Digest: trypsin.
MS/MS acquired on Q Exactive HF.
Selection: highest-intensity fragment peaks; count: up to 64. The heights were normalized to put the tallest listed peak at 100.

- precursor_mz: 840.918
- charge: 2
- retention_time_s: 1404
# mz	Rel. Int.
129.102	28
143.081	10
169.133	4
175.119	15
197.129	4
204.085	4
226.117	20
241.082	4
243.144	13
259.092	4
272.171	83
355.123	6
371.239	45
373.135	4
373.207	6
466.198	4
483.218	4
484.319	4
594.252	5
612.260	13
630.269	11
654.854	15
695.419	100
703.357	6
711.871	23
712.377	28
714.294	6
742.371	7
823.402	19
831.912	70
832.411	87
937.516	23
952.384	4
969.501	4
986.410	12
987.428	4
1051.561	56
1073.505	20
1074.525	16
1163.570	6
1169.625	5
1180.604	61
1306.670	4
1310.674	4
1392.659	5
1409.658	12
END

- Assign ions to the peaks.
  169.133  internal VP-CO
175.119  y1
197.129  internal VP
226.117  internal QP
241.082  b2-H2O
243.144  internal NK
259.092  b2
272.171  y2
355.123  b3-H2O
371.239  y3
373.135  b3
483.218  b4-H2O
484.319  y4
612.260  b5-H2O
630.269  b5
654.854  y11^2+
695.419  y6
703.357  y12-NH3^2+
711.871  y12^2+
712.377  y12^2+ M+1
831.912  prec-H2O^2+
832.411  prec-NH3^2+
937.516  y8
986.410  b8
1051.561  y9
1163.570  y10-NH3
1180.604  y10
1409.658  b12

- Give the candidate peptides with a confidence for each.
  - EENKENNQPNIVPR [0.99]

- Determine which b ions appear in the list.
  b2, b3, b5, b8 and b12.

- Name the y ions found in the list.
  y1, y2, y3, y4, y6, y8, y9, y10, y11 and y12.

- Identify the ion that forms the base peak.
  m/z 695.419 is assigned as y6, that is, the last 6 residues (PNIVPR), charge 1+.

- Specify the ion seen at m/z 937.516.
  Ion y8 is the peak at m/z 937.516: the last 8 residues (NQPNIVPR), charge 1+.